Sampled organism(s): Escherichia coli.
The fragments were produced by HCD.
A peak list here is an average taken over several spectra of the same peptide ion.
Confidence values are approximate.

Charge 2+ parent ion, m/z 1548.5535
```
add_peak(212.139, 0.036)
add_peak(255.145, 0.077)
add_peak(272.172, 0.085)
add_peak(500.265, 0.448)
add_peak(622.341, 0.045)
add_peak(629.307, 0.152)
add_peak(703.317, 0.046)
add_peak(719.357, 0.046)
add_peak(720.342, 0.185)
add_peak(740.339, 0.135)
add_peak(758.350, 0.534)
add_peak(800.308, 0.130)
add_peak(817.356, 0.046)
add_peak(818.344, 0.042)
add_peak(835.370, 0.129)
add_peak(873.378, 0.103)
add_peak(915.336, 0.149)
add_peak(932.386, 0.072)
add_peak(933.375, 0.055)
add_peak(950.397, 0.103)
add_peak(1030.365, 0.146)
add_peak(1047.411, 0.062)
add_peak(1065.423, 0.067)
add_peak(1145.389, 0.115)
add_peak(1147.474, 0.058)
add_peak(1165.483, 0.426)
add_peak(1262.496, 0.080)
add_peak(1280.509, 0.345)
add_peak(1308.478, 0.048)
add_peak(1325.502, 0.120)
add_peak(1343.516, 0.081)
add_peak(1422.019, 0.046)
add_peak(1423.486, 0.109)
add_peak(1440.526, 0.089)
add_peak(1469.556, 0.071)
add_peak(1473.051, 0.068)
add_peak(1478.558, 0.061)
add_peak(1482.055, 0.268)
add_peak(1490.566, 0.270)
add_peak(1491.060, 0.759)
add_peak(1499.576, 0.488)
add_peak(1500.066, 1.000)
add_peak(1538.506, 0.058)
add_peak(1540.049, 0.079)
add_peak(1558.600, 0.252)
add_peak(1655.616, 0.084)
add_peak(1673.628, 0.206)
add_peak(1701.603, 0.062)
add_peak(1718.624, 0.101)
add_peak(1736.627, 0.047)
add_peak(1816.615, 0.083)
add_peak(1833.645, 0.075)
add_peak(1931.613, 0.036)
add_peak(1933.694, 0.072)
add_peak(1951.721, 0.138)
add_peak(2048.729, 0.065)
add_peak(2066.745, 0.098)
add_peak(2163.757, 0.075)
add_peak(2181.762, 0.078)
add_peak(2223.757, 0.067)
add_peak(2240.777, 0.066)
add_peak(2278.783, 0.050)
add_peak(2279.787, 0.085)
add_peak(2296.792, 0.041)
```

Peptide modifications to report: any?
Yes. Modification list: phosphorylation on Y3.

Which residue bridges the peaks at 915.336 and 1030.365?
It works out to 115.029, which fits aspartate (D) (residue mass 115.027).

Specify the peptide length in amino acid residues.
Its length is 23 residues.

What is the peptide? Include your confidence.
RRY[+79.9663]EDDDDYDDYDDYEDEEPMPR
P(correct): 95%

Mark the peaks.
y2-NH3+: 255.145
y2+: 272.172
y4+: 500.265
y5+: 629.307
y6-H2O+: 740.339
y6+: 758.350
b5+: 800.308
y7+: 873.378
b6+: 915.336
b7+: 1030.365
b8+: 1145.389
y9-H2O+: 1147.474
y9+: 1165.483
y10-H2O+: 1262.496
y10+: 1280.509
b10+: 1423.486
precursor-H3PO4++: 1499.576
precursor-H3PO4++ 13C: 1500.066
b11+: 1538.506
precursor-NH3++: 1540.049
y12+: 1558.600
y13-H2O+: 1655.616
y13+: 1673.628
b14+: 1931.613
y15-H2O+: 1933.694
y15+: 1951.721
y16-H2O+: 2048.729
y16+: 2066.745
y17-H2O+: 2163.757
y17+: 2181.762
y18-H2O+: 2278.783
y18-NH3+: 2279.787
y18+: 2296.792

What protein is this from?
Penicillin-binding protein 1B (mrcB, P02919), residues 26 to 48.

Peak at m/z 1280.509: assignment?
You are looking at y10+ at m/z 1280.509, which corresponds to the last 10 residues (DYEDEEPMPR), charge 1+.